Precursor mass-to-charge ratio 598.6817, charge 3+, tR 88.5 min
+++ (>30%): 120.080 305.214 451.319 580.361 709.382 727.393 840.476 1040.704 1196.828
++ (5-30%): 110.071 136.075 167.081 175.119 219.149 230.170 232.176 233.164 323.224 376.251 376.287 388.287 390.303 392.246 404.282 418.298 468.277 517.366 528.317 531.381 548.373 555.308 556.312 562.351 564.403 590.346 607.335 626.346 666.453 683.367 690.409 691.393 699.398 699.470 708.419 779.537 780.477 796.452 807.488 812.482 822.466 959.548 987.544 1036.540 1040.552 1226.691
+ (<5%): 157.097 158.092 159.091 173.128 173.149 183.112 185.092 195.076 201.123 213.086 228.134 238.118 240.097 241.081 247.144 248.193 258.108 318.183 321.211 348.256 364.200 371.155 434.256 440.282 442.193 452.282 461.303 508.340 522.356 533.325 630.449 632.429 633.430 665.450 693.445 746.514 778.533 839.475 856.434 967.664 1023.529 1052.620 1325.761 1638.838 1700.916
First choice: [+304.2071]-YSATLFVQEK[+304.2071] - 99%
Modified residues: a TMTpro tag on the N-terminus and a TMTpro tag on K10
Calculated monoisotopic mass: 1793.0220 Da
Precursor mass error: +0.7 ppm
Cleavages seen: 9 of 9
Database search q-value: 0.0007
Species: Mus musculus
Order not shown by the fragments: none
Peak labels: 120.080 -> imm. F, 136.075 -> imm. Y, 219.149 -> int FV-CO, 228.134 -> int VQ, 240.097 -> int QE-H2O, 247.144 -> int FV, 258.108 -> int QE, 305.214 -> tag ion, 440.282 -> a1, 451.319 -> y1, 468.277 -> b1, 555.308 -> b2, 562.351 -> y2-H2O, 580.361 -> y2, 626.346 -> b3, 690.409 -> y3-H2O, 691.393 -> y3-NH3, 699.398 -> a4, 708.419 -> y3, 709.382 -> b4-H2O, 727.393 -> b4, 807.488 -> y4, 812.482 -> a5, 822.466 -> b5-H2O, 840.476 -> b5, 959.548 -> a6, 987.544 -> b6

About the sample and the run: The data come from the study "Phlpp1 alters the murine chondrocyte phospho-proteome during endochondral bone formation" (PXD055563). Source species: Mus musculus. Sample details: material: chondrocytes; extract: total protein (unenriched); fraction: 01. The digesting enzyme was trypsin. What were the spectra measured on? Orbitrap Fusion Lumos.